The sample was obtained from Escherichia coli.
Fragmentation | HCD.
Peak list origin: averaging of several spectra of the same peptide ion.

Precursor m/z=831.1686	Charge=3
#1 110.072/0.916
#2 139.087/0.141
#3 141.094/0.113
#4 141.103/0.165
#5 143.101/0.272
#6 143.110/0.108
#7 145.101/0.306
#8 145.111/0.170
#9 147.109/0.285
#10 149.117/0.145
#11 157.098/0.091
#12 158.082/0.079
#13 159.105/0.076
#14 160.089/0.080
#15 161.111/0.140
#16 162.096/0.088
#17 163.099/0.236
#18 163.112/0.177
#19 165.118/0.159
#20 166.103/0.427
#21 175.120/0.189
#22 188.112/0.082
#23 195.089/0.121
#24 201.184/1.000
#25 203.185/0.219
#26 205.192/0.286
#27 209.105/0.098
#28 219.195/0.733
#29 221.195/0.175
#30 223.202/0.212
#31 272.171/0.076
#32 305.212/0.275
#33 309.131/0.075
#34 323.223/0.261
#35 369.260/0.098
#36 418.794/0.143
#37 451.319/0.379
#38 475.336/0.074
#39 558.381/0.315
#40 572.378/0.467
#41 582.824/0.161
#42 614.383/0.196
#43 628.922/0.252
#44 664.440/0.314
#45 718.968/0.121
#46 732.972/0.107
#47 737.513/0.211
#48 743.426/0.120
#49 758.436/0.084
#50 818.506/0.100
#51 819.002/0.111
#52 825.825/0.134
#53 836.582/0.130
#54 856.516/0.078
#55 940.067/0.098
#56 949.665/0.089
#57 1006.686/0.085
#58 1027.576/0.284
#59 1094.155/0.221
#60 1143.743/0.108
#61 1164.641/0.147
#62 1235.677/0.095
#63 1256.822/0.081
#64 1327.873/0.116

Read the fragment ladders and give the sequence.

The precursor, m/z 831.1686 with charge state 3+, has neutral mass 2490.484 Da.

From the C-terminus, the y series, with water plus one proton (19.018) as its origin:
y1 451.319: +432.301 = K(+304.21)
y2 614.383: +163.064 = Y
y3 743.426: +129.043 = E
y4 856.516: +113.090 = L/I
y6 1027.576: +171.060 = a mass that would fit G + N
y7 1164.641: +137.065 = H
y8 1235.677: +71.036 = A
Step from the last y ion to MH+: 1255.81 = a gap, not read here

b series, N-terminal end first, starting from the mass of a proton (1.007):
b1 737.513: +736.506 = K(+304.21) with the terminal +304.21
b2 836.582: +99.069 = V
b3 949.665: +113.083 = L/I
b4 1006.686: +57.021 = G
b5 1143.743: +137.057 = H
b6 1256.822: +113.079 = L/I
b7 1327.873: +71.051 = A

Partial sequence: (itraq8)-K(itraq8)VLGHLAH{171.060}LEYK(itraq8). Each L may be isoleucine.

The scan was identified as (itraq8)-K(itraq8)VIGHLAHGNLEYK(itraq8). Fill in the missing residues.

GN weighs 171.064, for the gap of 171.060.
Calculated mass 2490.484 Da; observed 2490.484 Da.

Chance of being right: 99%
Fragment assignments:
110.072: Imm-H
305.212: tag ion
309.131: int HGN
369.260: b1++
418.794: b2++
451.319: y1+
475.336: b3++
572.378: b5++
582.824: y7++
614.383: y2+
628.922: b6++
664.440: b7++
732.972: b8++
737.513: b1+
743.426: y3+
818.506: b10++
819.002: b10++ iso1
836.582: b2+
856.516: y4+
949.665: b3+
1006.686: b4+
1027.576: y6+
1143.743: b5+
1164.641: y7+
1235.677: y8+
1256.822: b6+
1327.873: b7+